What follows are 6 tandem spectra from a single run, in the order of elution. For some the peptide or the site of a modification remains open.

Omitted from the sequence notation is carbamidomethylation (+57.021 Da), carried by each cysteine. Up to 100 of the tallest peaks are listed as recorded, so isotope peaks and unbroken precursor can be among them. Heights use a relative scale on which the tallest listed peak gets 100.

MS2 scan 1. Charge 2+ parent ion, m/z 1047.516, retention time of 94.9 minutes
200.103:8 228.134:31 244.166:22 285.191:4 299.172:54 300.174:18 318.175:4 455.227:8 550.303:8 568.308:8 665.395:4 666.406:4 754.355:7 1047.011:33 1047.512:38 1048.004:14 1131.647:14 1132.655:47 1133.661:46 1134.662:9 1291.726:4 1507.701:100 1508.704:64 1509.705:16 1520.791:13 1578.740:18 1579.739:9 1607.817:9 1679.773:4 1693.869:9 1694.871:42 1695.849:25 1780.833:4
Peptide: AGAITTAPNESSGDLKFDGNK as its M+1 isotope (90%)
Modified residues: none
Bond coverage: 6 of 20
Protein match: Outer membrane protein OprG (oprG, Q88QI8)
Protein's organism: Pseudomonas putida
Fragment matches: b3 at 200.103 | y3 at 318.175 | b7-H2O at 568.308 | y14^2+ at 754.355 | p^2+ at 1047.011 | p^2+ M+1 at 1047.512 | y14 at 1507.701 | y14 M+1 at 1508.704 | y14 M+2 at 1509.705 | y15 at 1578.740 | y15 M+1 at 1579.739 | y16 at 1679.773 | y17 at 1780.833

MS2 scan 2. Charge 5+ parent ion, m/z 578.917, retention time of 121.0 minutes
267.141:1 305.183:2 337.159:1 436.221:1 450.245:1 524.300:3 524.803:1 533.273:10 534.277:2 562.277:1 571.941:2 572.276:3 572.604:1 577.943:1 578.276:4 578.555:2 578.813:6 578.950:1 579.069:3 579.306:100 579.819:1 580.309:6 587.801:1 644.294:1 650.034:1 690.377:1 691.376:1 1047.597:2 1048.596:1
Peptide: AQHILKEQVPITPIAHSTVYQPMSAK as its M+3 isotope (60%)
Fragment matches: y5^2+ at 267.141 | y3 at 305.183 | b3 at 337.159 | y4 at 436.221 | b4 at 450.245 | b9^2+ at 524.300 | b9^2+ M+1 at 524.803 | y5 at 533.273 | y5 M+1 at 534.277 | b9 at 1047.597 | b9 M+1 at 1048.596

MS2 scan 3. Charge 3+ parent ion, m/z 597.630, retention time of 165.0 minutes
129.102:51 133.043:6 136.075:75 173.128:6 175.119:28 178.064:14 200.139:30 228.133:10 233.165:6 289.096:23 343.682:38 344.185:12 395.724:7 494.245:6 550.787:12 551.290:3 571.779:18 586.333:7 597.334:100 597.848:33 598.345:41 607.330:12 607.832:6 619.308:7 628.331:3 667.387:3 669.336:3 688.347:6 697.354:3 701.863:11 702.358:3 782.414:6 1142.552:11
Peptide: CQVFITCVDHELLR as its M+1 isotope (99%)
Modified residues: only the fixed ones
Bond coverage: 7 of 13
Protein match: DNA replication and repair protein RecF (recF, Q88RW7)
Protein's organism: Pseudomonas putida
Fragment matches: a1 at 133.043 | y1 at 175.119 | b2 at 289.096 | y9^2+ at 571.779 | y10^2+ at 628.331 | y5 at 667.387 | y11^2+ at 701.863 | y6 at 782.414 | y9 at 1142.552

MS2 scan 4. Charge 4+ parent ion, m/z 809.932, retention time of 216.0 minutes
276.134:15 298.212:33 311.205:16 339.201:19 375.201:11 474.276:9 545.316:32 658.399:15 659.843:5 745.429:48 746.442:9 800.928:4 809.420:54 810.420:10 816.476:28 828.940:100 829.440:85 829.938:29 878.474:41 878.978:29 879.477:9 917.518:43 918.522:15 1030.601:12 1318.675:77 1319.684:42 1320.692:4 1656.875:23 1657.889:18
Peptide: LVQDGPEEQLNQTDKTQPAILTASIALWR as its M+1 isotope (85%)
Modified residues: none
Bond coverage: 7 of 28
Protein match: Malonyl CoA-acyl carrier protein transacylase (fabD, Q88LL7)
Protein's organism: Pseudomonas putida
Fragment matches: int AIL at 298.212 | y3 at 474.276 | y4 at 545.316 | y5 at 658.399 | y6 at 745.429 | y7 at 816.476 | y8 at 917.518 | y8 M+1 at 918.522 | y9 at 1030.601

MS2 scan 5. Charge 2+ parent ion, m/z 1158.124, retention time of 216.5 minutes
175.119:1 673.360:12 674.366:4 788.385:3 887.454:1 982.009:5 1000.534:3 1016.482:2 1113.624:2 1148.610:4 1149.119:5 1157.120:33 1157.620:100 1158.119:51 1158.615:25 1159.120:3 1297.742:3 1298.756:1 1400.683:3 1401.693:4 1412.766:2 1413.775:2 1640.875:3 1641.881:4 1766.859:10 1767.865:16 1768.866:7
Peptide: KVGTTGEEVDLALLVDGLQAER as its M+2 isotope (65%); or KVGTTGEDIDLALLVDGLQAER as its M+2 isotope (25%)
More than one peptide fits the precursor and some of the fragments.
Fragment matches, taking the likeliest candidate: y1 at 175.119 | b7 at 673.360 | b7 M+1 at 674.366 | y7 at 788.385 | y8 at 887.454 | y9 at 1000.534 | b10 at 1016.482 | y10 at 1113.624 | p-NH3^2+ at 1148.610 | p-NH3^2+ M+1 at 1149.119 | p^2+ at 1157.120 | p^2+ M+1 at 1157.620 | p^2+ M+2 at 1158.119 | p^2+ M+3 at 1158.615 | y12 at 1297.742 | y12 M+1 at 1298.756 | y13 at 1412.766 | y13 M+1 at 1413.775 | b16 at 1640.875 | b16 M+1 at 1641.881

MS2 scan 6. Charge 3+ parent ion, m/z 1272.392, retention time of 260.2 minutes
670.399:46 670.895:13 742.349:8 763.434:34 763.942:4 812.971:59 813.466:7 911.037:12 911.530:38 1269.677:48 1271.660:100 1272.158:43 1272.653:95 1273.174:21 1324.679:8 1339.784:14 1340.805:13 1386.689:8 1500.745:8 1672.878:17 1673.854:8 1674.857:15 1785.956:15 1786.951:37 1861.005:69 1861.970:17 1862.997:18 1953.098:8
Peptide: SGLQGGTVKTILLAWVLTLPASMGLAAGLFWLASKAIG as its M+3 isotope (50%); or SGLQGGTVKTILLAWVLTLPASMGLAAGLFWLASKALG as its M+3 isotope (10%)
The I/L forms fit the peaks equally well.
Fragment matches, taking the likeliest candidate: b14^2+ at 670.399 | b14^2+ M+1 at 670.895 | b15^2+ at 763.434 | b15^2+ M+1 at 763.942 | b16^2+ at 812.971 | b16^2+ M+1 at 813.466 | b18-H2O^2+ at 911.037 | b18-NH3^2+ at 911.530 | b14 at 1339.784 | y19 at 1861.005

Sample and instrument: The sample was sourced from Pseudomonas putida KT2440. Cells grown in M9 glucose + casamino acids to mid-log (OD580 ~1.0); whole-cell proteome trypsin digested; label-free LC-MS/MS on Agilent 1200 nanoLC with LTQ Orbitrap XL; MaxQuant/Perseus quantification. Recorded for this sample: strain: PaW85 (KT2440 isogenic); material: whole cells; genotype: wild type; medium: M9 glucose + casamino acids; time: mid-log phase. Peptides were produced with trypsin as the protease. Spectra from LTQ Orbitrap XL.